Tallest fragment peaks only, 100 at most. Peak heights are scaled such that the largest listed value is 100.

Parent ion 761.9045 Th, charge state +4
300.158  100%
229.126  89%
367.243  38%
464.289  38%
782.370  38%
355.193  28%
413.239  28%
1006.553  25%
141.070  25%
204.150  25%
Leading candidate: DIAILTGGQVISEELGLSLENAEVEFLGK (55%)
Neutral mass: 3043.589 Da
Peak annotations:
300.158 b3
229.126 b2
464.289 y4
413.239 b4
1006.553 y9

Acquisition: Experimental condition: organism: Helicobacter pylori. Digestion of the proteins employed trypsin.